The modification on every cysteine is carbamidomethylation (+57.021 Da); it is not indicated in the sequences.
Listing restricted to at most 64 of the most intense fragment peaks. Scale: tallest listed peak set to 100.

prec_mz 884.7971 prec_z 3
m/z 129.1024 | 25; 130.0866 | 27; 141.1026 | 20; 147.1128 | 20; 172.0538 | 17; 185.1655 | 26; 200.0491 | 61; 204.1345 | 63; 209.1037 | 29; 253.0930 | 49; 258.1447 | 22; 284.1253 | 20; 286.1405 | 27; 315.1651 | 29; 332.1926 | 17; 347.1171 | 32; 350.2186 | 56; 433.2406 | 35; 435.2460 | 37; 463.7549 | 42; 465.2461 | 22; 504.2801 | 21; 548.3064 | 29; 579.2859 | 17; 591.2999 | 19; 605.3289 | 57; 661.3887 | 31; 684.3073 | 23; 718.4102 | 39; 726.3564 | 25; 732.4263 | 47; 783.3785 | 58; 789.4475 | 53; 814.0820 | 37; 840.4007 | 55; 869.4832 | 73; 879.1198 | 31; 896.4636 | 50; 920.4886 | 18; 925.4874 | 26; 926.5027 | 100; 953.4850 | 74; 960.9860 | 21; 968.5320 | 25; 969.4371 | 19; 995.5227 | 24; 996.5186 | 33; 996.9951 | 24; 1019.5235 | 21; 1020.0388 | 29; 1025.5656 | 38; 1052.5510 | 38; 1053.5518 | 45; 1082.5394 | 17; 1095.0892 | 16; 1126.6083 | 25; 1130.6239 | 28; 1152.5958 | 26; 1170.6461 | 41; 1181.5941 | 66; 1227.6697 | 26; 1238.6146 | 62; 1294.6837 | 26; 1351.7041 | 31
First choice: no confident match
Precursor neutral mass: 2651.369 Da

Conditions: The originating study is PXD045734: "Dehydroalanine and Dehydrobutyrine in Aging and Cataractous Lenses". Sampled organism(s): Homo sapiens. Protease for the digest: trypsin. Data were collected with HCD fragmentation on Q Exactive.